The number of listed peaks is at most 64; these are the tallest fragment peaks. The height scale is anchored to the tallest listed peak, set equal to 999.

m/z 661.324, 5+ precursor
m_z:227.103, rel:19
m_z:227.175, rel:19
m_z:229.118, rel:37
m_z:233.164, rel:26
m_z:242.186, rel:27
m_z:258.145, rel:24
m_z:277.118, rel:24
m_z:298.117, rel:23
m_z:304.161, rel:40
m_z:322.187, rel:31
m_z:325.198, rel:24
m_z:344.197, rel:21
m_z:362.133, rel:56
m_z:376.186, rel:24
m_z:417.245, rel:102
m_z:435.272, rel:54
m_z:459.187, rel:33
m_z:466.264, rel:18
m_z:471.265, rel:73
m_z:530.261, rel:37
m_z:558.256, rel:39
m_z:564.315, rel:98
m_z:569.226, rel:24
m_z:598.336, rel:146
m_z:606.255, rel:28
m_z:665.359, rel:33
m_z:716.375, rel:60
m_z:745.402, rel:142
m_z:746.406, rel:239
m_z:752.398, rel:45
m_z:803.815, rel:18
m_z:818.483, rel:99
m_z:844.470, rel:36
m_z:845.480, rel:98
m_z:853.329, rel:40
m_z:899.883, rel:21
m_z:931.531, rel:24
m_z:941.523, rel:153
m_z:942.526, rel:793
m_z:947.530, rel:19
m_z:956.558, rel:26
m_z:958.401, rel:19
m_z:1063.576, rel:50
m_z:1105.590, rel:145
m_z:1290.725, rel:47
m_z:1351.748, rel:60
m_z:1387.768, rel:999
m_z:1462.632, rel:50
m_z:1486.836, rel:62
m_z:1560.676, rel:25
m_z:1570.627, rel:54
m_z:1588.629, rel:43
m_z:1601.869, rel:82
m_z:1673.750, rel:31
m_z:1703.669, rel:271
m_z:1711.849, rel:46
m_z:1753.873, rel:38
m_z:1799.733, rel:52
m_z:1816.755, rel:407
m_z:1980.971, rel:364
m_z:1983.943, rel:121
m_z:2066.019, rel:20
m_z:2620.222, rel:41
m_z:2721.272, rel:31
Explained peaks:
y2 +ER	304.161
y3 +L	417.245
y4 +F	564.315
y5 +T	665.359
y6 +S	752.398
y9 +PIT	1063.576
y11 +AR	1290.725
y12 +P	1387.768
y13 +V	1486.836
y14 +D	1601.869
y18	2066.019
b15	1816.755
b13-H2O	1570.627
b15-NH3	1799.733
b23-H2O	2620.222
b24-H2O	2721.272
int(PAR)	325.198
Plausible peptides:
1) IPEDEIWQPEPESLDVPARPITSTFLER with a calcium ion in place of two protons (+37.947 Da) (unlocalised) (confidence 0.40)
Neutral mass: 3301.584 Da

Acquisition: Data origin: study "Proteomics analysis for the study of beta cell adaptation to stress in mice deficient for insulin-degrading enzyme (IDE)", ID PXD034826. The biological material was derived from Mus musculus. Sample conditions: strain: NOD; material: pancreatic islets. Digestion: trypsin. MS instrument: timsTOF. Peaks come from MaxQuant's processed lists, in which most multiply charged fragments are given as 1+.